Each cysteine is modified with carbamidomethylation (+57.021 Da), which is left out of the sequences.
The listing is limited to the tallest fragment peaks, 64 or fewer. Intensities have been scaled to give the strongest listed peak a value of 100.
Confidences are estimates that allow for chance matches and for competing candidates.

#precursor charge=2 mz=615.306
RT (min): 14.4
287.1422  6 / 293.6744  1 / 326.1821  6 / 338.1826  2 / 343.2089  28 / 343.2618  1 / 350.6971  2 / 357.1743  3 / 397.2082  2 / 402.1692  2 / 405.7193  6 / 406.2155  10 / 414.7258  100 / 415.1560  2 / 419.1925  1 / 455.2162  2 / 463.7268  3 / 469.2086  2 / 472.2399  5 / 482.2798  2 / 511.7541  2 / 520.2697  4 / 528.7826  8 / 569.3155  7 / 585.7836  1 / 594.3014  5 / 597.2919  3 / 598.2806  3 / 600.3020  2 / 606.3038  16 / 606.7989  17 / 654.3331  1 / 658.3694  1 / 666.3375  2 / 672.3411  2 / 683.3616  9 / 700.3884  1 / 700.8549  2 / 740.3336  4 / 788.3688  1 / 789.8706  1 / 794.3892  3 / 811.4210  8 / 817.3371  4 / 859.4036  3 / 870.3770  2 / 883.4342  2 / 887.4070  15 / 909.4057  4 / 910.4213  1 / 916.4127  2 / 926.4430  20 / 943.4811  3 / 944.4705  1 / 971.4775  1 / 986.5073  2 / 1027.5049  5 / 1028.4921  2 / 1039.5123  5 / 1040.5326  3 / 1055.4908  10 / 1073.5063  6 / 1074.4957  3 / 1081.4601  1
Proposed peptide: [Acetyl]-MIDQNSRPAR [almost certain, 99%]
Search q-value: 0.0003
Protein's organism: Myxococcus xanthus
Residues the ladder does not order: S6-R7, P8-A9
Peak annotations: b2+ = 287.1422 | y5++ = 293.6744 | y3-NH3+ = 326.1821 | y3+ = 343.2089 | y6++ = 350.6971 | b3+ = 402.1692 | y7-H2O++ = 405.7193 | y7-NH3++ = 406.2155 | y7++ = 414.7258 | y8-NH3++ = 463.7268 | y8++ = 472.2399 | y4-NH3+ = 482.2798 | y9-NH3++ = 520.2697 | y9++ = 528.7826 | y5-NH3+ = 569.3155 | precursor-H2O++ = 606.3038 | precursor-NH3++ = 606.7989 | y6-NH3+ = 683.3616 | y6+ = 700.3884 | y7-NH3+ = 811.4210 | b7-NH3+ = 870.3770 | b7+ = 887.4070 | y8-NH3+ = 926.4430 | y8+ = 943.4811 | a9+ = 1027.5049 | b9+ = 1055.4908

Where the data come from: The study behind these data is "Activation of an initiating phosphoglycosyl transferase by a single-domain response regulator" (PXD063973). The sample was prepared from Myxococcus xanthus DK 1622. Sample details: strain: DK1622 background; material: cells. Peptides were produced with trypsin as the protease. Recorded with HCD fragmentation (instrument: Orbitrap Exploris 480).